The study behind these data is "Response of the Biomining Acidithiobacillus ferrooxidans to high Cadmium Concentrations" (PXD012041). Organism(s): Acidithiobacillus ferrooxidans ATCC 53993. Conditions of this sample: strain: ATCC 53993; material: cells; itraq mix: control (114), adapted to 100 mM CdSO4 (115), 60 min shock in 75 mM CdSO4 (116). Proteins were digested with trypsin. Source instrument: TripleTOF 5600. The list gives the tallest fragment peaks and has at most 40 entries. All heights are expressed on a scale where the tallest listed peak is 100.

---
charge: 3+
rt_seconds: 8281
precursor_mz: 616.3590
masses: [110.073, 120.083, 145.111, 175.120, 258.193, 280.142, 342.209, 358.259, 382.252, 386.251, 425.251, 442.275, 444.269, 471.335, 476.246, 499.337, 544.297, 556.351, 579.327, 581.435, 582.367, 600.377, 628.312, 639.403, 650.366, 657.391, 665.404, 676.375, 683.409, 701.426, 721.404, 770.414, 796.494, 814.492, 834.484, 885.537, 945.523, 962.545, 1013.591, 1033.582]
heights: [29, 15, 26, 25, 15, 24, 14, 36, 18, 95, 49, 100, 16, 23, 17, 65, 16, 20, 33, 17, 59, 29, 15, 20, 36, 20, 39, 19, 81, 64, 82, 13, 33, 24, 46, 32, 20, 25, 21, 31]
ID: (+144.10)-IGALTTLAQIAAHPGLR
Confidence: 0.99
Mods: an iTRAQ 4-plex tag on the N-terminus | Formula: C80[13C]3H143N24[15N]O22 | Mass error: -19.4 ppm | Bonds covered: 13 of 16 | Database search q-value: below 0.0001 | Species: Acidithiobacillus ferrooxidans | Observed mass: 1846.055 Da | Order not fixed by the main ion series: G2-A3, P14-L16
Interpreted peaks:
175.120,y1
442.275,y4
579.327,y5
650.366,y6
721.404,y7
834.484,y8
962.545,y9
1033.582,y10
258.193,b1
386.251,b3
499.337,b4
600.377,b5
701.426,b6
885.537,b8
1013.591,b9
425.251,y4-NH3
945.523,y9-NH3
582.367,b5-H2O
683.409,b6-H2O
796.494,b7-H2O
358.259,a3
471.335,a4
110.073,imm H